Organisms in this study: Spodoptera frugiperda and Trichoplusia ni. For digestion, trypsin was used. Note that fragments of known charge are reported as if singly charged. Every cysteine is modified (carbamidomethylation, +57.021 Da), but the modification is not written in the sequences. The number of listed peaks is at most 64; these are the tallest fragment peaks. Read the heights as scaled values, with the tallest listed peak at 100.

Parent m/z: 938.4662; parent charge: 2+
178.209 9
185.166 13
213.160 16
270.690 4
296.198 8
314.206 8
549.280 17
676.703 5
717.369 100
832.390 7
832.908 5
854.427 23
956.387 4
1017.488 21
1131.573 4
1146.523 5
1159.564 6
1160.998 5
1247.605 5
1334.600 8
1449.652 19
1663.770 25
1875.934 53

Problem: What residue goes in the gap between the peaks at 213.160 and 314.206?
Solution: The step is 101.046; threonine (T) has residue mass 101.048 and matches it.

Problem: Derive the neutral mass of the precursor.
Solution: 1874.918 Da [(m/z − 1.00728) × 2].

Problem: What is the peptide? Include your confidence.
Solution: IVTLDSTEYHPAPNYR
Estimated confidence: confident, 99%

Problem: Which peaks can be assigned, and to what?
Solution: y4+ (549.28) | y6+ (717.37) | y7+ (854.43) | y8+ (1017.49) | y9+ (1146.52) | y11+ (1334.60) | y12+ (1449.65) | y14+ (1663.77) | y14++ (832.39) | b2+ (213.16) | b3+ (314.21) | b10+ (1159.56) | b3-H2O+ (296.20) | a2+ (185.17) | a10+ (1131.57) | p+ (1875.93)

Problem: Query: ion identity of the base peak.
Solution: The ion at m/z 717.369 is y6+, corresponding to the last 6 residues (PAPNYR), charge 1+.